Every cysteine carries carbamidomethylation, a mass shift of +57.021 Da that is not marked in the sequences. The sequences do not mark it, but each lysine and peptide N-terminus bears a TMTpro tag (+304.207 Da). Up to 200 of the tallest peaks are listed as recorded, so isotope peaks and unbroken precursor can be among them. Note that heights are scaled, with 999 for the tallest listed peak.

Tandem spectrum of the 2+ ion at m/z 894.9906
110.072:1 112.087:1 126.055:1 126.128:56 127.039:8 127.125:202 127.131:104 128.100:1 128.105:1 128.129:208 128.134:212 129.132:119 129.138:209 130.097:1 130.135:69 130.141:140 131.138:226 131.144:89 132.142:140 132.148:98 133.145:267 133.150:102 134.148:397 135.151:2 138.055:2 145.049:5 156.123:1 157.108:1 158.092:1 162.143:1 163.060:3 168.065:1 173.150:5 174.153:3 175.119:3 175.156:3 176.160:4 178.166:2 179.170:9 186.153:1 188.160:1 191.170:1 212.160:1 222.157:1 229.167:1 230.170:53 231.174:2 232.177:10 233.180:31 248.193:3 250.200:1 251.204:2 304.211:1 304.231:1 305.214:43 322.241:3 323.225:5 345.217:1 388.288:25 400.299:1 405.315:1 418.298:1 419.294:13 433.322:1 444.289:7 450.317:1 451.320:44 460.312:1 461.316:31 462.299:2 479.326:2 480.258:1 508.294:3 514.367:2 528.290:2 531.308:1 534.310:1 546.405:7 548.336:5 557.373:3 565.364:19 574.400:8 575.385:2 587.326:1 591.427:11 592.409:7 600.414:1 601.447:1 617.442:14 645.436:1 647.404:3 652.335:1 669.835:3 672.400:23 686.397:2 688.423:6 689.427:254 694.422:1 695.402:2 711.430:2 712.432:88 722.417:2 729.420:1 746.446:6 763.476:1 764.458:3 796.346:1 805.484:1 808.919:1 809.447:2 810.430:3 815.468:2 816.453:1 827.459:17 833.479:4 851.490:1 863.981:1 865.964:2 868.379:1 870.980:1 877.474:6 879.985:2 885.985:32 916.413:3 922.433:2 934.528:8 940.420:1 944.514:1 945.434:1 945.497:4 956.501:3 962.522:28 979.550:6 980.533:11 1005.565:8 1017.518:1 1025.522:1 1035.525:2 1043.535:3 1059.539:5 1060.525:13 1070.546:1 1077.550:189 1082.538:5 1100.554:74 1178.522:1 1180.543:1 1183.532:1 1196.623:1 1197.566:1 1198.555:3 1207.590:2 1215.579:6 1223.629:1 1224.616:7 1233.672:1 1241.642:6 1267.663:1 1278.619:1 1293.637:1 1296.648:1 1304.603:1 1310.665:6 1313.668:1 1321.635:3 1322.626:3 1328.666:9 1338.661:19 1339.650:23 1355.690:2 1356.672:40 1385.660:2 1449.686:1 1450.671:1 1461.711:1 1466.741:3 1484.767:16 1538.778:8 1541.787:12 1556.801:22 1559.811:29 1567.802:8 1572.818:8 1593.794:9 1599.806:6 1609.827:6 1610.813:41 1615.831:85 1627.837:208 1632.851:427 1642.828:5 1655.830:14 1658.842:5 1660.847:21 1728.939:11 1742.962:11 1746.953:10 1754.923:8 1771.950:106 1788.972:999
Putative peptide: RLDGSEDFNK
Confidence: 99%
Mods: only the fixed ones
Elemental formula: C65[13C]14H127N17[15N]4O25
Precursor error: +0.2 ppm
Intensity explained: 75%
Cleavages seen: 9 of 9
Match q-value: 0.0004
Organism: Python bivittatus
Order not fixed by the main ion series: none
Identified fragments:
- 112.087: R-NH3 immonium
- 126.128: reporter
- 127.125: reporter
- 127.131: reporter
- 128.129: reporter
- 128.134: reporter
- 129.132: reporter
- 129.138: reporter
- 130.135: reporter
- 130.141: reporter
- 131.138: reporter
- 131.144: reporter
- 132.142: reporter
- 132.148: reporter
- 133.145: reporter
- 133.150: reporter
- 134.148: reporter
- 135.151: reporter
- 305.214: cleaved tag
- 433.322: a1
- 451.320: y1
- 461.316: b1
- 546.405: a2
- 548.336: y2-NH3
- 557.373: b2-NH3
- 565.364: y2
- 574.400: b2
- 669.835: b9 2+
- 672.400: b3-NH3
- 689.427: b3
- 694.422: y3-H2O
- 695.402: y3-NH3
- 712.432: y3
- 729.420: b4-NH3
- 746.446: b4
- 805.484: a5
- 809.447: y4-H2O
- 810.430: y4-NH3
- 815.468: b5-H2O
- 816.453: b5-NH3
- 827.459: y4
- 833.479: b5
- 885.985: prec-H2O 2+
- 934.528: a6
- 944.514: b6-H2O
- 945.497: b6-NH3
- 956.501: y5
- 962.522: b6
- 1025.522: y6-H2O
- 1043.535: y6
- 1059.539: b7-H2O
- 1060.525: b7-NH3
- 1077.550: b7
- 1082.538: y7-H2O
- 1100.554: y7
- 1196.623: a8
- 1197.566: y8-H2O
- 1198.555: y8-NH3
- 1207.590: b8-NH3
- 1215.579: y8
- 1224.616: b8
- 1310.665: y9-H2O
- 1321.635: b9-NH3
- 1328.666: y9
- 1338.661: b9
- 1788.972: prec

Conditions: The sample derives from Python bivittatus. Recorded for this sample: material: heart ventricle tissue; mixed: pooled feeding timepoints (TMT multiplex). Digestion enzyme: trypsin. Which instrument? Q Exactive HF-X. Charge deconvolution was applied to those fragments whose charge was readable.